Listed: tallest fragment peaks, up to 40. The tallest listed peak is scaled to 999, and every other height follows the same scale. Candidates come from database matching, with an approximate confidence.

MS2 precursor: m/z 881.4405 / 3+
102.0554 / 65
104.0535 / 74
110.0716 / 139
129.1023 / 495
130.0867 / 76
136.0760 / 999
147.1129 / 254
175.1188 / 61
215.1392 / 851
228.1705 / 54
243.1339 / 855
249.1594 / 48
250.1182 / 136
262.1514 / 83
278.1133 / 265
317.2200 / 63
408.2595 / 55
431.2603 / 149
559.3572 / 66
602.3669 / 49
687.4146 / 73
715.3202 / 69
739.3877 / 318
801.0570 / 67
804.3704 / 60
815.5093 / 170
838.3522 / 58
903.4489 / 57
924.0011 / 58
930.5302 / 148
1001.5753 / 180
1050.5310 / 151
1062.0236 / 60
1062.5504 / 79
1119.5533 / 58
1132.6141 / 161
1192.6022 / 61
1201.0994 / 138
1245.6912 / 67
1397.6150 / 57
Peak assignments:
ion	m/z
y1	147.1129
y3	317.2200
y4	431.2603
y5	559.3572
y6	687.4146
y7	815.5093
y7(2+)	408.2595
y8	930.5302
y9	1001.5753
y10	1132.6141
y11	1245.6912
b2	243.1339
b11	1397.6150
y1-H2O	129.1023
y1-NH3	130.0867
a2	215.1392
int YN-CO	250.1182
int YN	278.1133
E immonium	102.0554
M immonium	104.0535
H immonium	110.0716
Y immonium	136.0760
Likeliest peptide: LEYNYNSHNVYIMADKQKNGIK
Certainty: 0.99
Elemental formula: C117H180N32O36S; Theoretical neutral mass: 2641.2959 Da; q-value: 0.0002; Protein match: Green fluorescent protein (GFP, P42212); Taxon: Aequorea victoria

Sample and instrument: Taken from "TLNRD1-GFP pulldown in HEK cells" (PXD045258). Sample organism: Homo sapiens. The sample: strain: HEK293T; material: cell lysate; genotype: transient expression of GFP; treatment: GFP bait (control); medium: DMEM with 10% fetal bovine serum; extract: GFP-Trap pulldown. Digestion enzyme: trypsin. Spectra were recorded on Orbitrap Fusion Lumos using HCD fragmentation.